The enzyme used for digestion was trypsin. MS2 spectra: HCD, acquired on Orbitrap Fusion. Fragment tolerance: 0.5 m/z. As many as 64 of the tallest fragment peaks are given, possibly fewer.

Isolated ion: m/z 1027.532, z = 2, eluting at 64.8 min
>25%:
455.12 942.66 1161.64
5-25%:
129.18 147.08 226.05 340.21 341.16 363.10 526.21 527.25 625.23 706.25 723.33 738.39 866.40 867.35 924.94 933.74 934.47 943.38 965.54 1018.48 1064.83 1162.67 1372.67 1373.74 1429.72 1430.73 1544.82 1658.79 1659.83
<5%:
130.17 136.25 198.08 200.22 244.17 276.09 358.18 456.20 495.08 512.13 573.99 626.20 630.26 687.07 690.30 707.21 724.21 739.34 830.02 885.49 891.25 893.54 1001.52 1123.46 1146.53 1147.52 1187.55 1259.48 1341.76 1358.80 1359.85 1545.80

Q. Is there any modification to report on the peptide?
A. No, there is none to report.

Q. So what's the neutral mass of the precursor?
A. 2053.049 Da [(m/z − 1.00728) × 2].

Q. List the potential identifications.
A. {"AVPQNDGPNPVVQIVYSEK": 0.99}

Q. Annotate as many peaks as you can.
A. y1-18 at 129.18 | y1 at 147.08 | y2 at 276.09 | y3 at 363.10 | y4 at 526.21 | y4 isotope at 527.25 | y5 or b6 at 625.23 | y12^2+ at 687.07 | y6 at 738.39 | y6 isotope at 739.34 | y15^2+ at 830.02 | y7 at 866.40 | y7 isotope at 867.35 | y17^2+ at 942.66 | y8 at 965.54 | parent-18^2+ at 1018.48 | y10 at 1161.64 | y10 isotope at 1162.67 | y12 at 1372.67 | y12 isotope at 1373.74 | y13 or b14 at 1429.72 | y14 at 1544.82 | y14 isotope at 1545.80 | y15 at 1658.79 | y15 isotope at 1659.83

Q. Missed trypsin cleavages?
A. The peptide contains none.

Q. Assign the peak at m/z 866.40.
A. Peak m/z 866.40 -> y7: the last 7 residues (QIVYSEK), charge 1+.

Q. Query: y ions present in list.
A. y1, y2, y3, y4, y6, y7, y8, y10, y12, y14, y15 and y17.